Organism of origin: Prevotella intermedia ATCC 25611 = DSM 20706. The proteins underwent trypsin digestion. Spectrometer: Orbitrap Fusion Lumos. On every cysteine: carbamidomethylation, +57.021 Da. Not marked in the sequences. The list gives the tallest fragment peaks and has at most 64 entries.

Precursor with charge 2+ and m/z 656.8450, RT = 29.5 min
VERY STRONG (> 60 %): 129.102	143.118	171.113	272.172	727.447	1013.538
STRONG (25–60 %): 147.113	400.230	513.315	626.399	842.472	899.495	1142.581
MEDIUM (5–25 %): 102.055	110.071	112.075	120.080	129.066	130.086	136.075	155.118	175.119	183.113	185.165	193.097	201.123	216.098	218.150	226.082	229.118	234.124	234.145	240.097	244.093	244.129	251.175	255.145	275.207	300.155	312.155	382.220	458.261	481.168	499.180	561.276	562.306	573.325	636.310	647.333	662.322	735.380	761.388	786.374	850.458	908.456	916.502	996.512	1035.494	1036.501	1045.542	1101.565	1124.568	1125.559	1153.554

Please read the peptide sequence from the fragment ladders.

With a charge of 2+, the precursor at m/z 656.8450 amounts to 1311.675 Da as a neutral molecule.

In the y series, reading runs from the C-terminus and begins at water plus a proton (19.018):
y1 175.119: +156.101 = R
y2 272.172: +97.053 = P
y3 400.230: +128.058 = Q
y4 513.315: +113.085 = L/I
y5 626.399: +113.084 = L/I
y6 727.447: +101.048 = T
y7 842.472: +115.025 = D
y8 899.495: +57.023 = G
y9 1013.538: +114.043 = N
y10 1142.581: +129.043 = E
Whole peptide (MH+) minus the last y ion: 170.10 = a gap (could be A + V, or G + L/I, in either order)

b-ion ladder, read starting at the N-terminus, from a single proton (1.007):
b2 171.113: +170.106 = a gap (could be A + V, or G + L/I, in either order)
b3 300.155: +129.042 = E

Combined: [170.106]ENGDTLLQPR. These steps give only the mass of each gap. Read L as L or I.

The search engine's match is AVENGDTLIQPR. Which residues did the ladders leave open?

AV weighs 170.106, for the gap of 170.106.
Its calculated mass is 1311.678 Da, and the precursor gives 1311.675.

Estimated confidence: 0.99
Fragment annotation: 102.055: immonium E, 143.118: a2, 171.113: b2, 175.119: y1, 201.123: int. VE-CO, 229.118: int. VE, 255.145: y2-NH3, 272.172: y2, 300.155: b3, 382.220: y3-H2O, 400.230: y3, 513.315: y4, 626.399: y5, 727.447: y6, 842.472: y7, 899.495: y8, 996.512: y9-NH3, 1013.538: y9, 1124.568: y10-H2O, 1125.559: y10-NH3, 1142.581: y10
Looks chimeric with: DQYFVTGNQSR, 2+, precursor 657.81. Ions: 244.093: b2, 561.276: y5, 662.322: y6, 761.388: y7, 908.456: y8